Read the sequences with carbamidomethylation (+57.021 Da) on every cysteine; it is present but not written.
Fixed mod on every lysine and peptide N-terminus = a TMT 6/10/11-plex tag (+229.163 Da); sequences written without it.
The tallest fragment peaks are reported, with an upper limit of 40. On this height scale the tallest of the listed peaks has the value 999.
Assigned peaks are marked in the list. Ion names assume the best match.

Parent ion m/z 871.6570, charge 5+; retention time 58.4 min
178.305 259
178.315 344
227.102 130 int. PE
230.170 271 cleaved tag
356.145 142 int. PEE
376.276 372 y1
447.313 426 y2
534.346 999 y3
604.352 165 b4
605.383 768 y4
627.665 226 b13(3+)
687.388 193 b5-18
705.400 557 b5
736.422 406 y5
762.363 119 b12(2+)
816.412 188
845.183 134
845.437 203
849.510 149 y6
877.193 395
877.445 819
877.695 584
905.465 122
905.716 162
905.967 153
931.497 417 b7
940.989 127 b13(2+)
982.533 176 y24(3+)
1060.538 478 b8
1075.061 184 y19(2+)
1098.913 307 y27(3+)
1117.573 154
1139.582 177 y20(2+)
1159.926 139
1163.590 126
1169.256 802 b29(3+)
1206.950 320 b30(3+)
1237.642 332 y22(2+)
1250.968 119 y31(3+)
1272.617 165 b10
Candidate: LSSSTPEEPDHNKPVEGTETATRPATNAELMASAK
Certainty: highly likely
Modified residues: only the fixed ones
Calculated mass: 4353.2367 Da
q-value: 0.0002
Precursor neutral mass: 4353.249 Da
Stretches of unproven order: L1-S4, P6-E7, P9-D10, P14-V15, G17-E29

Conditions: The sample was prepared from Arabidopsis thaliana. Conditions of this sample: strain: Col-4; material: seedlings; genotype: wild type; medium: half-strength Murashige and Skoog, 1% sucrose, agar; fraction: 5. The proteins underwent trypsin digestion. The measurements used Orbitrap Fusion Lumos as the mass spectrometer and HCD for fragmentation.